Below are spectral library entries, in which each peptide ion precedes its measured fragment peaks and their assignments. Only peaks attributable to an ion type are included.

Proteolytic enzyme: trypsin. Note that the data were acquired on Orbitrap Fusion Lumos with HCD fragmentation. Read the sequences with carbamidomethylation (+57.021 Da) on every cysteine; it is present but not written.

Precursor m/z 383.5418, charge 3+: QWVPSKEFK
120.080; 100% "imm F" | 129.102; 59% "y1-H2O" | 130.086; 13% "y1-NH3" | 147.112; 27% "y1"
294.181; 18% "y2" | 297.134; 17% "b2-H2O" | 368.205; 45% "y6 2+" | 396.202; 23% "b3-H2O"
405.212; 18% "y3-H2O" | 638.349; 24% "y5" | 735.403; 10% "y6"
Confidence: confident

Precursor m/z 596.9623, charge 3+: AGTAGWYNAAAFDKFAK
147.112; 22% "y1" | 159.091; 27% "imm W" | 212.102; 47% "b3-H2O" | 230.112; 50% "b3"
244.106; 43% "int GW" | 283.138; 43% "b4-H2O" | 365.217; 17% "y3" | 484.761; 18% "y9 2+"
493.309; 25% "y4" | 608.335; 15% "y5" | 623.315; 41% "y11 2+" | 744.863; 89% "y13 2+"
745.364; 91% "y13 2+ 13C" | 755.402; 50% "y6" | 780.382; 40% "y14 2+" | 780.884; 43% "y14 2+ 13C"
803.343; 28% "b8-H2O" | 826.441; 100% "y7" | 874.377; 23% "b9-H2O" | 897.478; 94% "y8"
968.514; 41% "y9" | 1082.554; 54% "y10" | 1245.615; 20% "y11"
Confidence: confident

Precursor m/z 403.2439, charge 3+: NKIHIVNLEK
129.102; 100% "y1-H2O" | 130.086; 41% "y1-NH3" | 147.112; 47% "y1" | 226.118; 29% "b2-NH3"
251.150; 40% "int IH" | 258.144; 28% "y2-H2O" | 327.202; 14% "int IVN" | 338.218; 13% "b3-H2O"
356.229; 15% "b3" | 357.176; 10% "int NLE" | 389.237; 25% "y3" | 426.749; 29% "y7 2+"
476.260; 26% "b4-NH3" | 493.286; 61% "b4" | 503.281; 47% "y4" | 602.349; 67% "y5"
715.432; 28% "y6" | 819.476; 10% "b7" | 852.491; 15% "y7"
Confidence: confident